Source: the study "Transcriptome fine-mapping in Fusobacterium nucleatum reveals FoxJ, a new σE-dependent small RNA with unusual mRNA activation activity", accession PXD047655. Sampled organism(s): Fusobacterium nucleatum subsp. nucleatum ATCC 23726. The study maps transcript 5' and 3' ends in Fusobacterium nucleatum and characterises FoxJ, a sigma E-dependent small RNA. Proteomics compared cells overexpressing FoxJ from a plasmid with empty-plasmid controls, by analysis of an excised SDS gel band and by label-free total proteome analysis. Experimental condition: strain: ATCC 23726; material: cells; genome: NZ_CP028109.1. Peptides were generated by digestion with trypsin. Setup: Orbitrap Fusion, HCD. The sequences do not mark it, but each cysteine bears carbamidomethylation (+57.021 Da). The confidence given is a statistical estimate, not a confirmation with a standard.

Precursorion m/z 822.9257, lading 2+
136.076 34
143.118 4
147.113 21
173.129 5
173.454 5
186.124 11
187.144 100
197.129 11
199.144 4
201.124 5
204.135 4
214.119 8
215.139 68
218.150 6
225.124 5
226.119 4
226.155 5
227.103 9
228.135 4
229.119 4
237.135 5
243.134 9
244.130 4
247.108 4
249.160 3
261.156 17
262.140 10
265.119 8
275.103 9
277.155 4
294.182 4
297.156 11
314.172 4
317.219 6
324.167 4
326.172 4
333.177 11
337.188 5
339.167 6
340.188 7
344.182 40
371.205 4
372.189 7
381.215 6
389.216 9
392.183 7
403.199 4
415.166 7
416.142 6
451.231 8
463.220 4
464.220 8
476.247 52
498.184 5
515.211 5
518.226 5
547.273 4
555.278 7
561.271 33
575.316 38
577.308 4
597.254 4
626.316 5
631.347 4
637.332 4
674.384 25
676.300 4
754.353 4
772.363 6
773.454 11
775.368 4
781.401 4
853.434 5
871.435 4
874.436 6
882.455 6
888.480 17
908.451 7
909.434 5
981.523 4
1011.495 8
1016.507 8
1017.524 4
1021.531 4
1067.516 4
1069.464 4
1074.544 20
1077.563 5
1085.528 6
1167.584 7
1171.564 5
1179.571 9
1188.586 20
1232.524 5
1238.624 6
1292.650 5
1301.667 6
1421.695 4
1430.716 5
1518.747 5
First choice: TIEINGEDVVVSQGGK
ID confidence: 0.99
Next best: none found
Elemental formula: C69H117N19O27; Theoretical neutral mass: 1643.8366 Da; Explained intensity: 55%; Taxon: Fusobacterium nucleatum; Neutral mass: 1643.837 Da
Ion assignments: 147.113 -> y1 | 204.135 -> y2 | 261.156 -> y3 | 389.216 -> y4 | 476.247 -> y5 | 575.316 -> y6 | 674.384 -> y7 | 773.454 -> y8 | 888.480 -> y9 | 1017.524 -> y10 | 1074.544 -> y11 | 1188.586 -> y12 | 1301.667 -> y13 | 1430.716 -> y14 | 215.139 -> b2 | 344.182 -> b3 | 186.124 -> y2-H2O | 244.130 -> y3-NH3 | 371.205 -> y4-H2O | 372.189 -> y4-NH3 | 1171.564 -> y12-NH3 | 197.129 -> b2-H2O | 326.172 -> b3-H2O | 1238.624 -> b12-H2O | 187.144 -> a2 | 199.144 -> int. VV | 225.124 -> int. IE-H2O | 228.135 -> int. IN | 243.134 -> int. IE | 314.172 -> int. DVV | 416.142 -> int. NGED
Further peaks fit a co-eluting peptide: KPEIYYNIASSYAK/2 at m/z 823.92, with 218.150 -> y2 | 226.155 -> b2 | 381.215 -> y3 | 555.278 -> y5 | 626.316 -> y6 | 631.347 -> b5 | 908.451 -> b7 | 1016.507 -> y9 | 1021.531 -> b8 | 1179.571 -> y10 | 1292.650 -> y11 | 1421.695 -> y12 | 1518.747 -> y13